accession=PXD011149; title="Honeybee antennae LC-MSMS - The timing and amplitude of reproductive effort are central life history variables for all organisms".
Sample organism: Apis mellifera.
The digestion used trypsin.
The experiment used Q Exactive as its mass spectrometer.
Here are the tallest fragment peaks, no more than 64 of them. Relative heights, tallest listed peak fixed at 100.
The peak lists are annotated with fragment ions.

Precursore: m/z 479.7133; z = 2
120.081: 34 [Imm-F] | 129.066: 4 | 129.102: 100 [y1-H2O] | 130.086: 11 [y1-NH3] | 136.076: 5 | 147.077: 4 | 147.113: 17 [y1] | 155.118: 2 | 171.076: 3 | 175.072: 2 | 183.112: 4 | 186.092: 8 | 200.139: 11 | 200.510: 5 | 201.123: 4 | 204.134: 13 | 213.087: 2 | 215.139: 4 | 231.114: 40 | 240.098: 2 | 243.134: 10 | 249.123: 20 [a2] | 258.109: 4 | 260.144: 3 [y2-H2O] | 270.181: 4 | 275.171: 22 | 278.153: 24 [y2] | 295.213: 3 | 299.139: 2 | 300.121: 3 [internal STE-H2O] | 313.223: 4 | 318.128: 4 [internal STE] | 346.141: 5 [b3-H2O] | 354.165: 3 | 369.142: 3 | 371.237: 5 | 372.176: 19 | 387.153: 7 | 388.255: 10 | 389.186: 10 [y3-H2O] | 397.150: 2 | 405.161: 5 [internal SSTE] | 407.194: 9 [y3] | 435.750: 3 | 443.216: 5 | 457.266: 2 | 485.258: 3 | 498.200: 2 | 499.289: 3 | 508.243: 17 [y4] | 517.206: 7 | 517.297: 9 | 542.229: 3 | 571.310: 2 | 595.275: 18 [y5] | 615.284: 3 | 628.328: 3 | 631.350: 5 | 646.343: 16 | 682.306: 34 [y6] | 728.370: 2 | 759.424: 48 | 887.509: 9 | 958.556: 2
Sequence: EFSSTEMK
Estimated confidence: 99%
Mods: none | Formula: C40H63N9O16S | Theoretical neutral mass: 957.4113 Da | Share of listed intensity explained: 48% | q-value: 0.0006 | Precursor neutral mass: 957.412 Da | Order not fixed by the main ion series: E1-F2
Probable second peptide in the scan: AKLEEIAGK, 2+, precursor 479.78. Ions: 200.139 [b2], 204.134 [y2], 275.171 [y3], 313.223 [b3], 388.255 [y4], 517.297 [y5], 571.310 [b5], 646.343 [y6], 759.424 [y7]